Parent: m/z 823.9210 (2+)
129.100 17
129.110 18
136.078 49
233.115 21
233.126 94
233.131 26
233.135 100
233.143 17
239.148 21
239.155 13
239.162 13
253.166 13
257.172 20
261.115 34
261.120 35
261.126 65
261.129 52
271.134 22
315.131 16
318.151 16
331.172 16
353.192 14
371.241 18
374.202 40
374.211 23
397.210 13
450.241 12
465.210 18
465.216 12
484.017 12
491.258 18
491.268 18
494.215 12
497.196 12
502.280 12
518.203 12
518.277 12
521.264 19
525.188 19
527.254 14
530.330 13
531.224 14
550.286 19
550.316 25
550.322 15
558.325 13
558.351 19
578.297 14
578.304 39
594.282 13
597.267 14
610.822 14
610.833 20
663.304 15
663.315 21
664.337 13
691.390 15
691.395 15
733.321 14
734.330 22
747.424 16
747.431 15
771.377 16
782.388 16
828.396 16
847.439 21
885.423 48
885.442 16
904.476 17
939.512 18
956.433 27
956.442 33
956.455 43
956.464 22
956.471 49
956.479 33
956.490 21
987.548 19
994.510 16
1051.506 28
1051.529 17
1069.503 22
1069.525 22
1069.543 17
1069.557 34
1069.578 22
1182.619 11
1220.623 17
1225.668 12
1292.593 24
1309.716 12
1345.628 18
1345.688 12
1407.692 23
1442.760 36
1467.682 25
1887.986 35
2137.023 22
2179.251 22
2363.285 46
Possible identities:
- GFPYLIAGKYAQDFG 90%
Mods: none | Molecular formula: C80H111N17O21 | Precursor error: +8.1 ppm | Intensity explained: 15% | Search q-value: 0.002 | Organism: Homo sapiens | Measured neutral mass: 1645.827 Da
Interpreted peaks:
- Y immonium, 136.078
- b(4), 465.216
- b(5), 578.297
- y(12)-H2O++, 664.337
- b(6), 691.390
- y(7), 828.396
- y(8), 885.423
- y(9), 956.442
- y(10)-H2O, 1051.529
- y(10), 1069.525
- y(11), 1182.619
- b(12), 1309.716
- y(12), 1345.688
- b(13)-NH3, 1407.692
- y(13), 1442.760

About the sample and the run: The sample was taken from Homo sapiens. Recorded for this sample: run type: fraction series; strain: IHW09043; material: HLA-homozygous B lymphoblastoid cells; medium: RPMI with 15% fetal bovine serum and sodium pyruvate; extract: HLA-DQ-bound peptides (SPVL3 antibody affinity eluate); fraction: RP-HPLC fraction 25. Peptides analyzed as is, no protease digest. The data come from TripleTOF 5600.